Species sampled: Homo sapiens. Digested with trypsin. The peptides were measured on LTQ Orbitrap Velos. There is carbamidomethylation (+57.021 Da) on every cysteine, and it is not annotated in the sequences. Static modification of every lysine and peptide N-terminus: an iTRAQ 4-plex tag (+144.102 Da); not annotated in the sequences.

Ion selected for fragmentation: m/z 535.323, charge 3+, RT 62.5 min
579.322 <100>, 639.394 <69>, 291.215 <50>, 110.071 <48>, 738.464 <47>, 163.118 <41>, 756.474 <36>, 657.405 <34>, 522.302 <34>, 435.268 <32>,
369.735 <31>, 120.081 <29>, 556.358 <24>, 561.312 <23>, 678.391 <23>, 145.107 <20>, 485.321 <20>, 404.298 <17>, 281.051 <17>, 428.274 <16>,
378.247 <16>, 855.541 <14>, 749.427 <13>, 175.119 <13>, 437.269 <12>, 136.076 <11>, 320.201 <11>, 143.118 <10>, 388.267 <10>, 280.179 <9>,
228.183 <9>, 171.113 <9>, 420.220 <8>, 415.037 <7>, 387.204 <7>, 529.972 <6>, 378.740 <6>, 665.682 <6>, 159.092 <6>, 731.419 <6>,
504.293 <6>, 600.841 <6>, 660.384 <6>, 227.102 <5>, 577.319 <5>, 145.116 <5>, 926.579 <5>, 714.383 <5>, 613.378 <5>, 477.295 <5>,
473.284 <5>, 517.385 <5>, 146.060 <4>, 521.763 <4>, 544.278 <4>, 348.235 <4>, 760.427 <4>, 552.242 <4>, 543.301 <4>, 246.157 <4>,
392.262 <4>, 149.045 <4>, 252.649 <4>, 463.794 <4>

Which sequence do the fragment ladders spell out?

Precursor record: m/z 535.323 | charge 3+ | neutral mass 1602.947 Da.

y series | from C-terminus | start H2O + H+ (19.018):
y1 291.215: +272.197 = K(+144.10)
y2 378.247: +87.032 = S
y3 435.268: +57.021 = G
y4 522.302: +87.034 = S
y5 579.322: +57.020 = G
y6 678.391: +99.069 = V
y7 749.427: +71.036 = A
From the last y ion to the intact peptide (MH+): 854.53 = a stretch that the mass alone does not identify

With a proton (1.007) as the starting point, the b ladder from the N-terminus reads:
b? 485.321: +484.314 = a stretch that the mass alone does not identify
b? 556.358: +71.037 = A
b? 657.405: +101.047 = T
b? 756.474: +99.069 = V
b? 855.541: +99.067 = V
b? 926.579: +71.038 = A

Combined: [484.314 Da]ATVVAVGSGSK. These steps give only the mass of each gap.

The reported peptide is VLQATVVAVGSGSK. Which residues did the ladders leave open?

(+144.10)-VLQ weighs 484.313, for the gap of 484.314.
Its calculated mass is 1602.955 Da, and the precursor gives 1602.947.

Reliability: firm, 99%
Fragment matches:
- 579.322: y5
- 639.394: b5-H2O
- 291.215: y1
- 738.464: b6-H2O
- 756.474: b6
- 657.405: b5
- 522.302: y4
- 435.268: y3
- 556.358: b4
- 561.312: y5-H2O
- 678.391: y6
- 485.321: b3
- 378.247: y2
- 855.541: b7
- 749.427: y7
- 143.118: internal VA-CO
- 171.113: internal VA
- 731.419: y7-H2O
- 504.293: y4-H2O
- 660.384: y6-H2O
- 926.579: b8
- 252.649: y4-H2O++